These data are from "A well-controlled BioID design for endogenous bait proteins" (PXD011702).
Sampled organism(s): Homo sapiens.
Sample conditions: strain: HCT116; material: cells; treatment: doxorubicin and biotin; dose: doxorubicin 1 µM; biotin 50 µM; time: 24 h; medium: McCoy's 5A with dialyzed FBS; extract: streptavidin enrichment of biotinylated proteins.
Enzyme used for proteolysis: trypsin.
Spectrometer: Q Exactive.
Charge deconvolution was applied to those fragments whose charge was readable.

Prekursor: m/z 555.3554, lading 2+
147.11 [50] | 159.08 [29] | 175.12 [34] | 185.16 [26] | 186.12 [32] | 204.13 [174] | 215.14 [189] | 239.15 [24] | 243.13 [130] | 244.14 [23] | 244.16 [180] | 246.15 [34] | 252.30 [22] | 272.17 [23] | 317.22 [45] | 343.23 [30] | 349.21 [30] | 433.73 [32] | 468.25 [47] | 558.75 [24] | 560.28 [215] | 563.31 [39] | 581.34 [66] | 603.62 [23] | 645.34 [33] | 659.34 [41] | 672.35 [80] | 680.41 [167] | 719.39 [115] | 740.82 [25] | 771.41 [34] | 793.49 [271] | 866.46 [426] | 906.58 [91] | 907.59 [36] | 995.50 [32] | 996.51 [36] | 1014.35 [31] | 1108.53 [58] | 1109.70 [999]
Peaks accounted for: {"y1 +K": 147.11, "y2 +G": 204.13, "y3 +L": 317.22, "b4": 468.25, "b5 +I": 581.34, "b6 +V": 680.41, "b7 +L": 793.49, "b8 +L": 906.58, "y2-H2O": 186.12, "b2-NH3": 239.15, "prec": 1109.70}
Putative peptide: VRPDIVLLGK
Probability correct: 0.99
Modifications: none; Formula: C51H92N14O13; Theoretical neutral mass: 1108.6968 Da; Intensity explained: 49%; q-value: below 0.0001; Source protein: Ornithine aminotransferase, mitochondrial (OAT, P04181); Residues: 283-292; Protein's organism: Homo sapiens; Precursor neutral mass: 1108.696 Da; Termini: one end was not made by the enzyme